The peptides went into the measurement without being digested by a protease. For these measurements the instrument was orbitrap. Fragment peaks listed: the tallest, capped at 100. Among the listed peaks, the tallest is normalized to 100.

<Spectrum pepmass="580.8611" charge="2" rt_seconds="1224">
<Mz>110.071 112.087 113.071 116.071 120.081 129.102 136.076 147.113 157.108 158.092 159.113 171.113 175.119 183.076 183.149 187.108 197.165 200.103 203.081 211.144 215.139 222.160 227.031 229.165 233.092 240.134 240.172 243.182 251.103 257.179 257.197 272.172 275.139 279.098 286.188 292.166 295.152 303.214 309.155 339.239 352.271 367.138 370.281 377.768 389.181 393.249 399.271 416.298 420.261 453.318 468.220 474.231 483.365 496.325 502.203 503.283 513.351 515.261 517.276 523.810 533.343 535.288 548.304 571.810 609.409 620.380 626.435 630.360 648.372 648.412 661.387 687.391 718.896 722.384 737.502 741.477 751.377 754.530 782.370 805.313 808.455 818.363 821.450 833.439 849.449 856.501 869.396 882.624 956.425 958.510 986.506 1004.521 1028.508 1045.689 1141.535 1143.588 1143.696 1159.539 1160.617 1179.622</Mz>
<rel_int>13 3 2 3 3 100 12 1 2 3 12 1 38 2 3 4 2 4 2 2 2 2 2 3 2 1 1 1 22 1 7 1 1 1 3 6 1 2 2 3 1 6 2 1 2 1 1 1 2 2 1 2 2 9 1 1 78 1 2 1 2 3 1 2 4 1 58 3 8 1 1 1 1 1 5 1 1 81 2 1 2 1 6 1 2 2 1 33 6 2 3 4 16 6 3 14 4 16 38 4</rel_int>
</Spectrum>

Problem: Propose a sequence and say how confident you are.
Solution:
* DYKKIPIKR | 0.99

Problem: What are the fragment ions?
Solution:
754.530  y6
513.351  y4
626.435  y5
175.119  y1
882.624  y7
251.103  a2
136.076  Y immonium
496.325  y4-NH3
648.372  b5
257.197  internal KK
292.166  internal YK
1045.689  y8
737.502  y6-NH3
609.409  y5-NH3
339.239  internal KIP
286.188  y2-NH3
158.092  y1-NH3
535.288  b4
183.149  internal IP-CO
112.087  R-NH3 immonium
630.360  b5-H2O
211.144  internal IP
389.181  b3-H2O
533.343  internal YKKI
370.281  internal KKI
157.108  y1-H2O
303.214  y2
517.276  b4-H2O
420.261  internal YKK
279.098  b2
620.380  a5
377.768  y6²⁺
416.298  y3
257.179  y4²⁺
399.271  y3-NH3
Likely also present: RTSEIYVHR (2+, m/z 580.81): b4 474.231, y5 687.391, b7 849.449, b8 986.506, y8 1004.521